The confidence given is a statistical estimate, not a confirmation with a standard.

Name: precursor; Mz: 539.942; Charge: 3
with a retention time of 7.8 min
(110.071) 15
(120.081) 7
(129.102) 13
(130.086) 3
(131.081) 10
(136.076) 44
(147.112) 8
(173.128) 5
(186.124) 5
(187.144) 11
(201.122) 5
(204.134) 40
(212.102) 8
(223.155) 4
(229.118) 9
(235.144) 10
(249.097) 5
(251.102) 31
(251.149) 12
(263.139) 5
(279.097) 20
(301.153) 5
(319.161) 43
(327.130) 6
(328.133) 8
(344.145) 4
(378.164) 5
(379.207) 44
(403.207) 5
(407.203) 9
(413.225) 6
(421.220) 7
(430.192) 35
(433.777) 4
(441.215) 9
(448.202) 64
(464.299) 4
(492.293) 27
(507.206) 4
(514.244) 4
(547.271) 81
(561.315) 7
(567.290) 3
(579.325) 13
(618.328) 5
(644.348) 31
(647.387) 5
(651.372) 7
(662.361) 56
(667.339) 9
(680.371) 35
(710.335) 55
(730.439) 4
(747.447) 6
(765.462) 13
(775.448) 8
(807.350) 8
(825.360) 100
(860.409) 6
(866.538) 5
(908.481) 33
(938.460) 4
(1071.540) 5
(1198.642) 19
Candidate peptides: {"IQHLSTIDYVEDGK": 0.99}
Mods: none | Calculated monoisotopic mass: 1616.8046 Da | Explained intensity: 80% | Bonds covered: 11 of 13 | Precursor neutral mass: 1616.804 Da
Peak annotations: 110.071 -> imm(H), 129.102 -> y1-H2O, 130.086 -> y1-NH3, 136.076 -> imm(Y), 147.112 -> y1, 173.128 -> LS-CO internal, 186.124 -> y2-H2O, 201.122 -> LS internal, 204.134 -> y2, 223.155 -> HL-CO internal, 229.118 -> ID internal, 235.144 -> YV-CO internal, 251.102 -> DY-CO internal, 251.149 -> HL internal, 263.139 -> YV internal, 279.097 -> DY internal, 301.153 -> y3-H2O, 319.161 -> y3, 344.145 -> VED internal, 378.164 -> DYV internal, 379.207 -> b3, 430.192 -> y4-H2O, 448.202 -> y4, 464.299 -> a4, 492.293 -> b4, 507.206 -> DYVE internal, 547.271 -> y5, 561.315 -> b5-H2O, 579.325 -> b5, 662.361 -> b6-H2O, 680.371 -> b6, 710.335 -> y6, 775.448 -> b7-H2O, 807.350 -> y7-H2O, 825.360 -> y7, 908.481 -> b8, 1071.540 -> b9

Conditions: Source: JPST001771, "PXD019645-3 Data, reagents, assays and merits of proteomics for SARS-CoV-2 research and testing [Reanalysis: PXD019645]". Sample conditions: material: cells. The protein sample was treated with trypsin for digestion. The instrument was Orbitrap Fusion Lumos.